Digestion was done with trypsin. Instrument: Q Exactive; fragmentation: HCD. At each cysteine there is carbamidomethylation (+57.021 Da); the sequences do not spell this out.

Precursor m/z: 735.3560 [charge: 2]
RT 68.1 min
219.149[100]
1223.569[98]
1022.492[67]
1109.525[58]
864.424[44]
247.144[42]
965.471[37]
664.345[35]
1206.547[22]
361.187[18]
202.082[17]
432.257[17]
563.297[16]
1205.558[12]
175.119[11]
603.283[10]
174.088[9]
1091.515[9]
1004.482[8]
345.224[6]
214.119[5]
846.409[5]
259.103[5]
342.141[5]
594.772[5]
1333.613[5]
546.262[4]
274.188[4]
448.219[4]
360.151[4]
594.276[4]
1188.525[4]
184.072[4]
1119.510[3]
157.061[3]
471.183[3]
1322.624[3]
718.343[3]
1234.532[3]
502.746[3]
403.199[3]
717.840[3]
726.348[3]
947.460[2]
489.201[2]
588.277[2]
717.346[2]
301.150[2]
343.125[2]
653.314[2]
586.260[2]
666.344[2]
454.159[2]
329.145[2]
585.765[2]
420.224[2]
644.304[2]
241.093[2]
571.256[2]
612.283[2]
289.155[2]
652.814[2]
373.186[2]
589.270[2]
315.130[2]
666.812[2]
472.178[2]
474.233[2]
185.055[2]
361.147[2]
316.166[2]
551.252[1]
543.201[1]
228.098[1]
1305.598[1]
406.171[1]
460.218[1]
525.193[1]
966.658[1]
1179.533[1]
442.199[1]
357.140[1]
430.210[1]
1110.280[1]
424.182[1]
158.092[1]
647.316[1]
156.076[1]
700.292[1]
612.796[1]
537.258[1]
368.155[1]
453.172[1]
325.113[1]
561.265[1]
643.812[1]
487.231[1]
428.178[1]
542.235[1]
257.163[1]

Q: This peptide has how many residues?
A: A total of 14 residues.

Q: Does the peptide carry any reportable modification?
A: Negative.

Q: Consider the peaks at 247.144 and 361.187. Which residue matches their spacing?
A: Difference 114.043, in line with asparagine (N) (residue mass 114.043).

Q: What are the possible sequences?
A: FVNSGTEATMSAVR (prob. 99%)

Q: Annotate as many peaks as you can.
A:
a2 219.149
y12 1223.569
y10 1022.492
y11 1109.525
y8 864.424
b2 247.144
y9 965.471
y6 664.345
y12-NH3 1206.547
b3 361.187
int NS 202.082
y4 432.257
y5 563.297
y12-H2O 1205.558
y1 175.119
y12-H2O^2+ 603.283
int NS-CO 174.088
y11-H2O 1091.515
y10-H2O 1004.482
y3 345.224
int VN 214.119
y8-H2O 846.409
int NSG 259.103
y2 274.188
b4 448.219
int NSGT 360.151
int NS-H2O 184.072
y10-H2O^2+ 502.746
precursor-H2O^2+ 726.348
y9-H2O 947.460
b6-H2O 588.277
int VNS 301.150
y13-NH3^2+ 653.314
a4 420.224
int NSG-H2O 241.093
y12^2+ 612.283
y13-H2O^2+ 652.814
y9-H2O^2+ 474.233
b4-H2O 430.210
y1-NH3 158.092
y6-NH3 647.316
b5-H2O 487.231
y2-NH3 257.163

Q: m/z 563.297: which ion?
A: For m/z 563.297, the assignment is y5: the last 5 residues (MSAVR), charge 1+.

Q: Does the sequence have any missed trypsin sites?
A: No.